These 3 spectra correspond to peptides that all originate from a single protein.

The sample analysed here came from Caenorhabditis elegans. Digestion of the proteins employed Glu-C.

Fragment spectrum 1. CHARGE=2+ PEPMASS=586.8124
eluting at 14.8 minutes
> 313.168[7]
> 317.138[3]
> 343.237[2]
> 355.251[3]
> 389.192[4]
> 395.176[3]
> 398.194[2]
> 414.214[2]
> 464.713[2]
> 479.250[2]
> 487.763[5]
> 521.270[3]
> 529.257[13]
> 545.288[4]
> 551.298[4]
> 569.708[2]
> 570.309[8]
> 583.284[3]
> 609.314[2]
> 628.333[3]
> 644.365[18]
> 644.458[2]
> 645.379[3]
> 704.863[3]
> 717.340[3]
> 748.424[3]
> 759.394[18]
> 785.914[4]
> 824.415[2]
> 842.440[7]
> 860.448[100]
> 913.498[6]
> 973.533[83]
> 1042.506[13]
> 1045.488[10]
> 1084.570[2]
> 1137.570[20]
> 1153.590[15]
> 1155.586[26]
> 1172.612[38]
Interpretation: AQITDVRQEI
Certainty: 0.99
Fragment matches:
644.365  y5
759.394  y6
860.448  y7
973.533  y8
551.298  y9²⁺
529.257  b5
628.333  b6
521.270  b9²⁺
842.440  y7-H2O
1084.570  y9-NH3

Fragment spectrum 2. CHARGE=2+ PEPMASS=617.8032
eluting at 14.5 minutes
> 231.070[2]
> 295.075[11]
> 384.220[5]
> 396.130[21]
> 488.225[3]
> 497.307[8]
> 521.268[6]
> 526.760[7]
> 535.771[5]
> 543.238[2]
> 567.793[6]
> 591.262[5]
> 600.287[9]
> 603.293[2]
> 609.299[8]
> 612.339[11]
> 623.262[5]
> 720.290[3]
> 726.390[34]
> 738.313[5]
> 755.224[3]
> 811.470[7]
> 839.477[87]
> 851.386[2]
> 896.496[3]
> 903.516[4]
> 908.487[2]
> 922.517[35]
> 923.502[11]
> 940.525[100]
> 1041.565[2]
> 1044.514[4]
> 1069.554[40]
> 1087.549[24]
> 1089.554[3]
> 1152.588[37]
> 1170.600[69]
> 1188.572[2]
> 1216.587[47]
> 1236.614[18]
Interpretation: RQVLDNLTM(ox)E
Certainty: 0.99
Fragment matches:
623.262  y5
851.386  y7
612.339  b5
726.390  b6
839.477  b7
940.525  b8
1087.549  b9
720.290  y6-H2O
922.517  b8-H2O
923.502  b8-NH3
1069.554  b9-H2O
535.771  b9-NH3²⁺
609.299  precursor-NH3²⁺

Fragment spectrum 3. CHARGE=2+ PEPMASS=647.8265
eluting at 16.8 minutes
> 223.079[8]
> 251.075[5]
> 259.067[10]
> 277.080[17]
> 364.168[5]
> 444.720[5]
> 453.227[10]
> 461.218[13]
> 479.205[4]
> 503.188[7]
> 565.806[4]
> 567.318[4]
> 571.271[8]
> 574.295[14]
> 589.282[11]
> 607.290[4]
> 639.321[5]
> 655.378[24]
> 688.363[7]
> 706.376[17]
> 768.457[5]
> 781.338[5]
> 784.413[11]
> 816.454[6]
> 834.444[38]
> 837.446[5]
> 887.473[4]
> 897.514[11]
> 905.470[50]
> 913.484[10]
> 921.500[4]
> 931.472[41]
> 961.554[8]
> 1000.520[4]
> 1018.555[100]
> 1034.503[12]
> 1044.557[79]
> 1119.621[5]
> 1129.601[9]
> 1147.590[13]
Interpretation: SYLDKVQALEE
Certainty: 0.99
Fragment matches:
461.218  y4
589.282  y5
688.363  y6
816.454  y7
931.472  y8
1044.557  y9
479.205  b4
706.376  b6
834.444  b7
905.470  b8
1018.555  b9
1147.590  b10
574.295  b10²⁺
571.271  y5-H2O
887.473  b8-H2O
444.720  b8-NH3²⁺
1129.601  b10-H2O
639.321  precursor-NH3²⁺

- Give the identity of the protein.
  Keratin, type I cytoskeletal 9 (KRT9, P35527, Homo sapiens).

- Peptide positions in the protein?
  SYLDKVQALEE (166-176), RQVLDNLTME (261-270), AQITDVRQEI (421-430).

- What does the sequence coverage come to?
  Of 623 residues, they cover 31 (5%).